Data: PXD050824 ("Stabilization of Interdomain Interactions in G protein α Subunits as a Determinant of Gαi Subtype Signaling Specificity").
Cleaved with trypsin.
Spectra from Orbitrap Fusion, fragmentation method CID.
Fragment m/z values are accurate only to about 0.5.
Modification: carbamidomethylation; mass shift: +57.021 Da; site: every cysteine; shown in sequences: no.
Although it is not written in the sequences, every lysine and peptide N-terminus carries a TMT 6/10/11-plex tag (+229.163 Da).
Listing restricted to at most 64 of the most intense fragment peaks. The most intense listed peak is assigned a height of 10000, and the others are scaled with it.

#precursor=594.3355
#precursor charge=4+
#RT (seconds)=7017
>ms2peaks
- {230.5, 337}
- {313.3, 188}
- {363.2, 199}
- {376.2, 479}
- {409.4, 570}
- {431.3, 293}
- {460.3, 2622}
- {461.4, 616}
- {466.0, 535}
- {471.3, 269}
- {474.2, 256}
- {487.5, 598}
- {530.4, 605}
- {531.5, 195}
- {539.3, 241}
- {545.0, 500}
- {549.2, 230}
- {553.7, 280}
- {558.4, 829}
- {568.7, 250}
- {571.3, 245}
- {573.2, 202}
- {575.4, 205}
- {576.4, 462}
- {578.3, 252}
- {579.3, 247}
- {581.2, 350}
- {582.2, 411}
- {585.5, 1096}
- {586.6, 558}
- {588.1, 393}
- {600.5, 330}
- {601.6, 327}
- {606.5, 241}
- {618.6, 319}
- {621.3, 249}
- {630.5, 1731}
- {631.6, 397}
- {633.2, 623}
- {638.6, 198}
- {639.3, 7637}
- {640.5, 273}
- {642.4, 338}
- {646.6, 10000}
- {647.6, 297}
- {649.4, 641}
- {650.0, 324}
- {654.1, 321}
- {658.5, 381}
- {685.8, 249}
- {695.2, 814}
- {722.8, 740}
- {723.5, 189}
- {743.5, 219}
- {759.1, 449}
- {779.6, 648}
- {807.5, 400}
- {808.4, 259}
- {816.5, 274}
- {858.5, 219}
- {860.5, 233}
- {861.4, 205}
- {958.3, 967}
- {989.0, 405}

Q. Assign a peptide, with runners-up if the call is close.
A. ILDATDQESLELKPTSR
How sure: near certain

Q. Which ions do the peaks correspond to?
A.
y3	363.2
y4	460.3
y4 isotope	461.4
b8 2+	558.4
b3	571.3
y9 2+	630.5
b4	642.4
y10 2+	695.2
b5	743.5
y11 2+	759.1
y12 2+	816.5
b6	858.5
b13 2+	958.3

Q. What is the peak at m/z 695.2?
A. The annotation at m/z 695.2 is y10 2+, which stands for the last 10 residues (ESLELKPTSR), charge 2+.